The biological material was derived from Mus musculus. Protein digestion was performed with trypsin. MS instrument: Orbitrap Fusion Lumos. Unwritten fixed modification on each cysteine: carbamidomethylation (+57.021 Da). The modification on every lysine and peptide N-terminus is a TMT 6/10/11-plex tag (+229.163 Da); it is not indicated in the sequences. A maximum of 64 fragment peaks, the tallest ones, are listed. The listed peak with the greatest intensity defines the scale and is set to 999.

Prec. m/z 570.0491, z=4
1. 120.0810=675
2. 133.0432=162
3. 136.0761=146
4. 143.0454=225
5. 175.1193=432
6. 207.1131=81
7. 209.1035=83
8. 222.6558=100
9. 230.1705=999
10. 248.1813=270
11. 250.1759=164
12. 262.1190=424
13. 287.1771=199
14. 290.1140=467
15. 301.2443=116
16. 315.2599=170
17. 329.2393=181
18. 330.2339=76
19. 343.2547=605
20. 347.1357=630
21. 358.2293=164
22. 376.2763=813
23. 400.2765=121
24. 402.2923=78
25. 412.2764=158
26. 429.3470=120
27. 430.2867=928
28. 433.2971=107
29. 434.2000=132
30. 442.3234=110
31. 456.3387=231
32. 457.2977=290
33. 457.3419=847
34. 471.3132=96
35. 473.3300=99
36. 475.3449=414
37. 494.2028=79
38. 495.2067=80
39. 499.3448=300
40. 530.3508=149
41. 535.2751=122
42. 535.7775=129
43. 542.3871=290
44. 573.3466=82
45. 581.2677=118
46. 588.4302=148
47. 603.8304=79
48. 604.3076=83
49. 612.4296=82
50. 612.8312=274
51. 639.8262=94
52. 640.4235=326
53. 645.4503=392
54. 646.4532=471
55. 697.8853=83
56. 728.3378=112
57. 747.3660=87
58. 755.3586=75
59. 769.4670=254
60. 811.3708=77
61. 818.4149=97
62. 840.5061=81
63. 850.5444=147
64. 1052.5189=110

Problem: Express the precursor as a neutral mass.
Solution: 2276.167 Da, which is the difference m/z − 1.00728 multiplied by 4.

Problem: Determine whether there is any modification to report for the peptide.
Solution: No reportable modification.

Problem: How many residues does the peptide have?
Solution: 17 amino acid residues.

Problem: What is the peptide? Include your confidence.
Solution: LSPLEACAHSFFDELRR
Chance of being right: 99%
Also possible: n/a

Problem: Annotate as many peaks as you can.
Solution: 120.0810 Imm-F, 133.0432 Imm-C(cam), 175.1193 y1, 222.6558 y3^2, 230.1705 whole tag, 287.1771 y4^2, 315.2599 a1, 343.2547 b1, 402.2923 a2, 412.2764 b2-18, 430.2867 b2, 499.3448 a3, 535.2751 y8^2, 535.7775 y8^2+i, 573.3466 y4, 612.4296 a4, 640.4235 b4, 769.4670 b5, 818.4149 y6-17, 840.5061 b6, 1052.5189 y8-17

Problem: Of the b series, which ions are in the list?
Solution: b1, b2, b4, b5 and b6.

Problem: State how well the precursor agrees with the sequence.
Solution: The deviation from the calculated m/z of 570.0466 is +4.3 ppm.

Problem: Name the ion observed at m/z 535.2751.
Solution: The peak at m/z 535.2751 comes from y8^2, that is, the last 8 residues (SFFDELRR), charge 2+.

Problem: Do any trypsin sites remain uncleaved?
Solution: 1 missed: after R16.